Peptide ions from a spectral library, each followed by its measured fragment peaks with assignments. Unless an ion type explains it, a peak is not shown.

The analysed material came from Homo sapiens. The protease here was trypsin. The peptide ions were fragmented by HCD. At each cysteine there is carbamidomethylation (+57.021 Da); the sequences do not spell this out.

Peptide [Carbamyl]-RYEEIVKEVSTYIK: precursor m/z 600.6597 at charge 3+
<peaks>
129.10|100 [y1-18]
130.09|30 [y1-17]
136.08|30 [Y immonium]
147.11|39 [y1]
240.13|9 [internal-KE-18]
258.14|6 [internal-KE]
260.20|22 [y2]
423.26|8 [y3]
484.28|9 [y8^2]
492.22|12 [b3]
524.31|6 [y4]
536.77|6 [b8-18^2]
537.27|9 [b8-17^2]
545.78|13 [b8^2]
593.27|7 [a4]
595.31|7 [b9^2]
604.24|20 [b4-17]
611.34|20 [y5]
621.26|79 [b4]
706.35|12 [a5]
710.41|19 [y6]
717.32|19 [b5-17]
734.35|59 [b5]
805.42|24 [a6]
816.39|16 [b6-17]
821.44|10 [y7-18]
833.41|65 [b6]
839.45|39 [y7]
961.51|8 [b7]
967.54|21 [y8]
</peaks>
Match probability: 99%

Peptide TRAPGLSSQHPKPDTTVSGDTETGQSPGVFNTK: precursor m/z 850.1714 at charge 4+
<peaks>
129.10|11 [y1-18]
226.15|12 [internal-PK]
248.16|15 [y2]
362.20|27 [y3]
381.71|20 [y7^2]
509.27|48 [y4]
518.27|14 [b10^2]
630.84|14 [b12^2]
631.34|15 [b12^2 M+1]
665.36|19 [y6]
678.34|20 [b20^3]
736.89|14 [b14^2]
762.41|100 [y7]
788.72|10 [b23^3]
828.92|13 [b16-18^2]
837.93|18 [b16^2]
878.47|9 [b17-18^2]
887.46|43 [b17^2]
898.47|20 [b9]
921.98|10 [b18-18^2]
930.98|16 [b18^2]
959.49|12 [b19^2]
1017.00|26 [b20^2]
1017.51|45 [b20^2 M+1]
1034.52|33 [y10]
1035.53|81 [b10]
1067.53|15 [b21^2]
1132.05|23 [b22^2]
1135.57|20 [y11]
1260.68|14 [b12]
</peaks>
Match probability: 99%